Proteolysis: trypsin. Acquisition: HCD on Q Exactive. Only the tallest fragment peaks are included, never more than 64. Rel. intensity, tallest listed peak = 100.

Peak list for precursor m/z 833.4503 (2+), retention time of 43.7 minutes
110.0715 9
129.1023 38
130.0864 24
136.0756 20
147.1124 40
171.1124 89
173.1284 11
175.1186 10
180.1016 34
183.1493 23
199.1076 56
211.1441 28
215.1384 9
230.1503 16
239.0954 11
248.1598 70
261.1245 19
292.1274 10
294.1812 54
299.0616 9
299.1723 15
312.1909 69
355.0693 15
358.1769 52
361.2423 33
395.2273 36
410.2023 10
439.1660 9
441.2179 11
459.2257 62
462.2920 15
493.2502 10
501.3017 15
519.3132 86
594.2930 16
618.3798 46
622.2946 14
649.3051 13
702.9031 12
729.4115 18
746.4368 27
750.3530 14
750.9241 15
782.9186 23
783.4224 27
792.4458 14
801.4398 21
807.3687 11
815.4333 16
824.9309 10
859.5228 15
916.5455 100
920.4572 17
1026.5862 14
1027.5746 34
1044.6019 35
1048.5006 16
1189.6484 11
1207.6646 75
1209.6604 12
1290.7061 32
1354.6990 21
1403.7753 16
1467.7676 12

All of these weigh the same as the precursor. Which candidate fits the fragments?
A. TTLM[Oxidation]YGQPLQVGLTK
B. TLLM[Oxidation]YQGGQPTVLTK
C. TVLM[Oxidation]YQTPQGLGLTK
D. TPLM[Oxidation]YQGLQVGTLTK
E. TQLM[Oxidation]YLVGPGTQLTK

It's D: TPLM[Oxidation]YQGLQVGTLTK. b and y ions matched: 4 for A, 5 for B, 4 for C, 22 for D and 5 for E.

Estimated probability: 99%
Fragment matches: y1 147.11; y2 248.16; y3 361.24; y4 462.29; y5 519.31; y6 618.38; y7 746.44; y8 859.52; y9 916.55; y10 1044.60; y11 1207.66; y12 1354.70; y13 1467.77; y14++ 782.92; b2 199.11; b3 312.19; b4 459.23; b5 622.29; b6 750.35; b7 807.37; b8 920.46; b9 1048.50; y1-H2O 129.10; y1-NH3 130.09; y2-H2O 230.15; y5-H2O 501.30; y7-NH3 729.41; y10-H2O 1026.59; y10-NH3 1027.57; y11-H2O 1189.65; y12-CH4SO 1290.71; y14-CH4SO++ 750.92; b3-H2O 294.18; b4-CH4SO 395.23; b4-H2O 441.22; a2 171.11; a5 594.29; precursor-NH3++ 824.93; internal PL-CO 183.15; internal PL 211.14; internal TL 215.14; internal LM[Oxidation] 261.12; internal YQ 292.13; internal QGL 299.17; internal PLM[Oxidation] 358.18; internal M[Oxidation]YQ 439.17; imm Y 136.08; y14++ iso1 783.42